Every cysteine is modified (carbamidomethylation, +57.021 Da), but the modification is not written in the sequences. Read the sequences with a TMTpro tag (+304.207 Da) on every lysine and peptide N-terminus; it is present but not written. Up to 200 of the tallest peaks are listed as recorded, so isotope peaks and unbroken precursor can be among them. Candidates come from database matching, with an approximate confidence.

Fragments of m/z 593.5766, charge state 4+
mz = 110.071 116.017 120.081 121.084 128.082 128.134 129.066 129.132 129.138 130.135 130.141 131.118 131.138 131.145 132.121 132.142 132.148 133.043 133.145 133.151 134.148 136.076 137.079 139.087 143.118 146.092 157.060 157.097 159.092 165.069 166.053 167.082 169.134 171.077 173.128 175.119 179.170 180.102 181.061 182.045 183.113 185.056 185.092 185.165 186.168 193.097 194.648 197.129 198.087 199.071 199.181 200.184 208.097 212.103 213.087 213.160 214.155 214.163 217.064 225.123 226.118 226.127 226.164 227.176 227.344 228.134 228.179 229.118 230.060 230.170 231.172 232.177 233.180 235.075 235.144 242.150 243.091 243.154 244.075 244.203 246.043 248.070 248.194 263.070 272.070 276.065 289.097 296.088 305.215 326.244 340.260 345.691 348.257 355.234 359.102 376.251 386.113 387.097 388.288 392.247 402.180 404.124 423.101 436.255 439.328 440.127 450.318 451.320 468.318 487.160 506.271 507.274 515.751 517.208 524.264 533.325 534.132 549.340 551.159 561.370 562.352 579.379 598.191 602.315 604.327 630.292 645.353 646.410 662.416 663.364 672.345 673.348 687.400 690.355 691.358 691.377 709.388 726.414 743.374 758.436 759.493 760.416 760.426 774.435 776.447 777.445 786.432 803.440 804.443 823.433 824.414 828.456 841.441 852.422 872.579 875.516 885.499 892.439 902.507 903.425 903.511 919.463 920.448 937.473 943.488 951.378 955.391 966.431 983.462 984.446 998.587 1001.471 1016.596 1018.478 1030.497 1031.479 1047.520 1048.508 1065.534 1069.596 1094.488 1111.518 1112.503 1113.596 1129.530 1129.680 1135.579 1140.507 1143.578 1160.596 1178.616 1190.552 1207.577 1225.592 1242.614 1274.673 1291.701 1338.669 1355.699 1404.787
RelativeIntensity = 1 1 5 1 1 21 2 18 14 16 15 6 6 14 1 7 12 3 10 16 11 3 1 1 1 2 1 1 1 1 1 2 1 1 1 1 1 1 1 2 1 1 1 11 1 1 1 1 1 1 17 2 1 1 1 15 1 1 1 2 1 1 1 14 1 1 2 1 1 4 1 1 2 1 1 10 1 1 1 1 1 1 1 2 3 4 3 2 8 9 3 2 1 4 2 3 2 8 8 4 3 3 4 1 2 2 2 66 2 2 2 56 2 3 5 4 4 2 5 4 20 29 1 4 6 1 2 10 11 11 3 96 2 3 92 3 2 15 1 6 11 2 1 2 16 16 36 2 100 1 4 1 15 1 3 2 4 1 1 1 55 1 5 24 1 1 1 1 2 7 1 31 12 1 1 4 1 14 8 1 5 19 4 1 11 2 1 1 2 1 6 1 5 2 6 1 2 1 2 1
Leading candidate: SDPSIVLLLQCDM(+15.99)QK
Posterior probability: 99%
Molecular formula: C90[13C]14H177N21[15N]4O32S2; Mass error: -0.5 ppm; Cleavages seen: 14 of 14; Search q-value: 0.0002; Organism: Rattus norvegicus; Stretches of unproven order: none
Peak identities:
y1 451.320
y1++ 226.164
y2 579.379
y3 726.414
y4 841.441
y5 1001.471
y6 1129.530
y7 1242.614
y8 1355.699
b1 392.247
b2 507.274
b3 604.327
b4 691.358
b5 804.443
b6 903.511
b7 1016.596
b8 1129.680
y2-H2O 561.370
y2-NH3 562.352
y3-CH4SO 662.416
y3-NH3 709.388
y4-CH4SO 777.445
y4-H2O 823.433
y4-NH3 824.414
y5-CH4SO 937.473
y5-H2O 983.462
y5-NH3 984.446
y6-CH4SO 1065.534
y6-H2O 1111.518
y6-NH3 1112.503
y7-CH4SO 1178.616
y7-NH3 1225.592
y8-CH4SO 1291.701
y8-NH3 1338.669
y9-CH4SO 1404.787
b4-H2O 673.348
b5-H2O 786.432
b6-H2O 885.499
b7-H2O 998.587
a4 663.364
a5 776.447
a6 875.516
int PS-CO 157.097
int PS-H2O 167.082
int PS 185.092
int IV-CO 185.165
int LL-CO 199.181
int DP 213.087
int IV 213.160
int LQ-CO 214.155
int LL 227.176
int DM(+15.99)-CO 235.075
int LQ 242.150
int CD-CO 248.070
int DM(+15.99) 263.070
int CD 276.065
int QC 289.097
int IVL 326.244
int LLL 340.260
int LLQ 355.234
int LQC 402.180
int QCD 404.124
int CDM(+15.99) 423.101
int IVLL 439.328
int LLLQ 468.318
int LQCD 517.208
int QCDM(+15.99) 551.159
immonium C(cam) 133.043
intact tag 305.215
reporter ion 128.134
reporter ion 129.132
reporter ion 129.138
reporter ion 130.135
reporter ion 130.141
reporter ion 131.138
reporter ion 131.145
reporter ion 132.142
reporter ion 132.148
reporter ion 133.145
reporter ion 133.151
reporter ion 134.148
int IV-CO 13C 186.168
int LL-CO 13C 200.184
int IV 13C 214.163
int LL 13C 228.179
int LQ 13C 243.154

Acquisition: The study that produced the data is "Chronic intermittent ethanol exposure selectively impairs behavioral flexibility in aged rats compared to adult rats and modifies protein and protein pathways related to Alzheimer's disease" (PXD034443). Organism: Rattus norvegicus. Sample conditions: material: hippocampus; time: aged (70 weeks old at start); tmt mix: ethanol gavage and water gavage rats; fraction: 6. The digesting enzyme was trypsin. Instrument for these spectra: Q Exactive HF.